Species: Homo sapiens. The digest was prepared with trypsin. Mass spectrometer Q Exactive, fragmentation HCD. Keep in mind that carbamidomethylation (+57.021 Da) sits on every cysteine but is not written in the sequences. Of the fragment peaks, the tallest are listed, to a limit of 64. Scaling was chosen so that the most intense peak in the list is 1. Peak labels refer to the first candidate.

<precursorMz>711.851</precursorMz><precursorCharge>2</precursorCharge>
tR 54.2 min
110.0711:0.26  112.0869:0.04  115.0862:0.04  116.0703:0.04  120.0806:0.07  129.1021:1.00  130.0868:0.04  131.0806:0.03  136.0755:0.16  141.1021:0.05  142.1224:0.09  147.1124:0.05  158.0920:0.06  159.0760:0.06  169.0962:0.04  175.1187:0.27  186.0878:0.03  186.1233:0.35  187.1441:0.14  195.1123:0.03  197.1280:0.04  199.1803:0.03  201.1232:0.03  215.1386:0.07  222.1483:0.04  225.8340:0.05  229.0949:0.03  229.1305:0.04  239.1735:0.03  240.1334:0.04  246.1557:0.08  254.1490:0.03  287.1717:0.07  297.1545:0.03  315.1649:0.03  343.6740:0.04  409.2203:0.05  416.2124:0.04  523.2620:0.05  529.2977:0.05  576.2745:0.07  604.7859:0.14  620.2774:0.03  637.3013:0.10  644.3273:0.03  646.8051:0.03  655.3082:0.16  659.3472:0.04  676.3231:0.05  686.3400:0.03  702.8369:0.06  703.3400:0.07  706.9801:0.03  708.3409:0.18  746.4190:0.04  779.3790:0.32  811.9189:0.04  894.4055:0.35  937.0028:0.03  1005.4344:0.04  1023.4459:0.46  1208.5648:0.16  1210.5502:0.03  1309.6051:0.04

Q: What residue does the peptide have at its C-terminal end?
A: Arginine (R)

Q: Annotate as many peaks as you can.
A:
mz,ion
112.09,imm(R-17)
131.08,int(TG-28)
136.08,imm(Y)
158.09,y1-17
159.08,int(TG)
175.12,y1
186.09,int(AN)
186.12,int(GK)
187.14,a2
197.13,b2-18
215.14,b2
229.09,int(NN)
229.13,y2-17
246.16,y2
254.15,b3-18
287.17,int(TGK)
297.15,int(GKE-18)
315.16,int(GKE)
409.22,y3
416.21,int(TGKE)
523.26,y4
529.30,b5
576.27,y10^2+
604.79,y11^2+
620.28,y5-17
637.30,y5
644.33,b6
655.31,y12^2+
703.34,parent-17^2+
708.34,y6
779.38,y7
894.41,y8
1005.43,y9-18
1023.45,y9
1208.56,y11
1309.61,y12

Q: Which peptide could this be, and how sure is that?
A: ITGKEDAANNYAR
Probability correct: 0.99

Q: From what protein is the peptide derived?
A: Tubulin alpha-1A chain (TUBA1A, Q71U36), residues 93 to 105 (other genes whose proteins hold it: 5).

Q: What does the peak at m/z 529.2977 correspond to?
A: The ion at m/z 529.2977 is b5, corresponding to the first 5 residues (ITGKE), charge 1+.